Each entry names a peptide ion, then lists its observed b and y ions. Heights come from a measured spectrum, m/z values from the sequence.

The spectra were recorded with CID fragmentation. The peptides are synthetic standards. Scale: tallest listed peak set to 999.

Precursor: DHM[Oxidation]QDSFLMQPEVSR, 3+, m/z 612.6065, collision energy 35
175.119	10	y1
253.093	14	b2
262.151	46	y2
294.161	181	y5++
322.111	3	b5++
358.190	52	y6++
361.219	32	y3
365.627	12	b6++
400.129	11	b3
423.711	97	y7++
439.161	42	b7++
480.253	97	y8++
490.262	87	y4
495.703	366	b8++
528.187	47	b4
561.223	279	b9++
587.315	999	y5
597.303	66	y10++
625.252	287	b10++
643.214	19	b5
654.816	29	y11++
673.779	53	b11++
715.373	307	y6
730.246	36	b6
738.300	24	b12++
787.834	101	b13++
792.363	15	y13++
831.350	44	b14++
846.414	183	y7
877.315	96	b7
959.498	52	y8
990.399	238	b8
1121.439	51	b9
1249.498	53	b10

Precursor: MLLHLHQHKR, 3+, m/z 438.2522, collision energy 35
175.119	58	y1
220.640	12	y3++
245.132	149	b2
248.141	5	b4++
284.669	19	y4++
303.214	23	y2
353.199	64	y5++
358.216	37	b3
373.213	17	b6++
409.741	153	y6++
440.273	2	y3
478.270	389	y7++
495.275	33	b4
505.771	15	b8++
534.812	999	y8++
568.331	38	y4
569.819	135	b9++
591.354	436	y9++
608.359	27	b5
705.390	39	y5
745.418	28	b6
818.474	20	y6
873.476	3	b7
955.533	1	y7
1010.535	1	b8

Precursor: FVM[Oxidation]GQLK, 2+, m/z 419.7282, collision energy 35
147.113	16	y1
223.142	1	y4++
247.144	224	b2
260.197	22	y2
296.660	16	y5++
346.194	68	y6++
388.255	27	y3
394.180	108	b3
445.277	229	y4
451.201	3	b4
579.260	17	b5
592.312	999	y5
691.381	57	y6
692.344	50	b6

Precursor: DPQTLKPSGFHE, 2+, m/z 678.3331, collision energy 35
213.087	3	b2
285.119	39	y2
337.151	1	y6++
341.146	8	b3
342.190	1	b6++
401.198	1	y7++
432.188	6	y3
434.232	1	b8++
442.193	29	b4
489.209	16	y4
508.264	11	y9++
555.277	50	b5
572.293	48	y10++
576.241	11	y5
604.807	115	b11++
620.820	999	y11++
673.294	11	y6
683.372	1	b6
780.425	2	b7
801.389	98	y7
867.457	4	b8
914.473	57	y8
924.479	5	b9
1015.521	81	y9
1071.547	35	b10
1143.579	6	y10
1208.606	1	b11